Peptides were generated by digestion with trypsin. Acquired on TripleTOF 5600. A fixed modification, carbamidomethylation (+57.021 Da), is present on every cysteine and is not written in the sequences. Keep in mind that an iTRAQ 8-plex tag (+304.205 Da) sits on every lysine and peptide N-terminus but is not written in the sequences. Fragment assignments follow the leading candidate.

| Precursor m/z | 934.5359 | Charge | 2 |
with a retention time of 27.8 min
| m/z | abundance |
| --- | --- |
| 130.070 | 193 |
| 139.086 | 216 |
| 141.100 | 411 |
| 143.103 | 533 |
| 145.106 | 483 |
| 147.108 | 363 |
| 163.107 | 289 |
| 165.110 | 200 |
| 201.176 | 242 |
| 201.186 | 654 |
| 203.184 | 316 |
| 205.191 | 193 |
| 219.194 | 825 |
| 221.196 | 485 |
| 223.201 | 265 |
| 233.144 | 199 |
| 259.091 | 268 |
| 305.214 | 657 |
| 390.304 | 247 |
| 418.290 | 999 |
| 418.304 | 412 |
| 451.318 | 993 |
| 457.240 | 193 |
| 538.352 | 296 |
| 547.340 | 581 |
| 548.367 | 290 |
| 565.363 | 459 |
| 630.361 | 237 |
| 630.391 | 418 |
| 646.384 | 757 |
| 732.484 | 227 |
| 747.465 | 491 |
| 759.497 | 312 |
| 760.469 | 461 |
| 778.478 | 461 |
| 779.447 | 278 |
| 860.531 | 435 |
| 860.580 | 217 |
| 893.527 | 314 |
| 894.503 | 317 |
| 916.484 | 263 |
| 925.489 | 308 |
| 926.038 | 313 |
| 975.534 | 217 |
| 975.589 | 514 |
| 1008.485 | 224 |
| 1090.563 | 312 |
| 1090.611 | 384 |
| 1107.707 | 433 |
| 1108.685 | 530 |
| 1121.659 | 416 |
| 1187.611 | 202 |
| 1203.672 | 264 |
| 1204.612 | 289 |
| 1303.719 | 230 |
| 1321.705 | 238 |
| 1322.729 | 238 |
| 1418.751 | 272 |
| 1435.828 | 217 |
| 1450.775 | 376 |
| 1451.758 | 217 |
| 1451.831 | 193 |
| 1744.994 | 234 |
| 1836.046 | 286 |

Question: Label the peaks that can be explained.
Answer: 418.290 is b(1)+; 451.318 is y(1)+; 305.214 is whole tag; 547.340 is b(2)+; 747.465 is b(4)+; 760.469 is y(4)-H2O+; 778.478 is y(4)+; 565.363 is y(2)+; 860.531 is b(5)+; 1090.611 is b(7)+; 1450.775 is y(10)+; 926.038 is parent-NH3++; 1203.672 is y(8)-NH3+; 390.304 is a(1)+; 1321.705 is y(9)+; 1303.719 is b(9)+; 1187.611 is b(8)-NH3+

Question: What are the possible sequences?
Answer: LETVLDDNVNK, 99%

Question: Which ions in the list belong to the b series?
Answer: b1, b2, b4, b5, b7 and b9.

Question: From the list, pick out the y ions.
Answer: y1, y2, y4, y9 and y10.

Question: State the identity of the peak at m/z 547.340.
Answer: The signal at m/z 547.340 corresponds to b(2)+, namely the first 2 residues (LE), charge 1+.

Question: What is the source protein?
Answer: Pro-apoptotic serine protease NMA111 (Ahy_A03g011350, A0A445DQH7), residues 345 to 355; number of other genes with the same peptide: 1.